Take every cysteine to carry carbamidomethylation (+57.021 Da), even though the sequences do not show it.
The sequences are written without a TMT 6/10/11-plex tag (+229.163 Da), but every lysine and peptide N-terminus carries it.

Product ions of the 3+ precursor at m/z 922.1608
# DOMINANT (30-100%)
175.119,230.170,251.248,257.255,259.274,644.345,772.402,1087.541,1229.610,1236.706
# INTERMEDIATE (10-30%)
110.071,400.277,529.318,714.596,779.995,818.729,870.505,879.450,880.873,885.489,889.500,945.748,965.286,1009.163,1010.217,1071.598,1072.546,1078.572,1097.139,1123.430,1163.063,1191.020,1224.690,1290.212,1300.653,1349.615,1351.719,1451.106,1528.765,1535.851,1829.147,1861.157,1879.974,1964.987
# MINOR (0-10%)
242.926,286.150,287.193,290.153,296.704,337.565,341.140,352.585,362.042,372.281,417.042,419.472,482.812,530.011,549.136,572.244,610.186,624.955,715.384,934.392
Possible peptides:
1. GIEDAGISDAAALDKNYWIQR 0.99
Molecular formula: C117[13C]8H196N30[15N]2O38 | Calculated monoisotopic mass: 2763.4597 Da | Precursor mass error: +0.3 ppm | Matched intensity: 43% | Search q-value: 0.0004 | Taxon: Mytilus galloprovincialis | Observed mass: 2763.461 Da
Peak labels: 175.119: y(1) +R, 879.450: y(6), 1236.706: y(7) +K, 1351.719: y(8) +D, 1535.851: y(10) +AL, 1879.974: y(14), 287.193: b(1) +G, 400.277: b(2) +I, 529.318: b(3) +E, 644.345: b(4) +D, 715.384: b(5) +A, 772.402: b(6) +G, 885.489: b(7) +I, 1087.541: b(9) +SD, 1229.610: b(11) +AA, 1300.653: b(12) +A, 1528.765: b(14) +LD, 286.150: y(2)-NH3, 372.281: a(2), 230.170: whole tag

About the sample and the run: Source organism: Mytilus galloprovincialis. Proteolytic enzyme: trypsin. The spectra were recorded on LTQ Orbitrap Elite.